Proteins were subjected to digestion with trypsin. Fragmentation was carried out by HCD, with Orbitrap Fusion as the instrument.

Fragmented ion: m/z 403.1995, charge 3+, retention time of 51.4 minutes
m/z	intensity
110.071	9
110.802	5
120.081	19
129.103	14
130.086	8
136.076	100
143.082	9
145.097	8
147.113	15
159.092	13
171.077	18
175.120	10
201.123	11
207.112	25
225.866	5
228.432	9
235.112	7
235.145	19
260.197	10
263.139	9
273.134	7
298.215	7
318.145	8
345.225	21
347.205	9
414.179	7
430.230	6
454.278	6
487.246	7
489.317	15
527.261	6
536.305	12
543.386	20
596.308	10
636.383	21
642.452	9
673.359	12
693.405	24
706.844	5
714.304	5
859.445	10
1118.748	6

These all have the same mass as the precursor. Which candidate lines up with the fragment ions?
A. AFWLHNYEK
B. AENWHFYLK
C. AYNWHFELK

C. b and y ions that find a matching peak: 1 for A, 2 for B and 8 for C.

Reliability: very high
Peak identities:
imm. H 110.07
imm. F 120.08
y1-18 129.10
y1-17 130.09
imm. Y 136.08
y1 147.11
imm. W 159.09
a2 207.11
b2 235.11
y2 260.20
int(HFE) 414.18
y6^2 430.23
y7^2 487.25
int(HFEL) 527.26
y4 536.31
y5 673.36
y6 859.45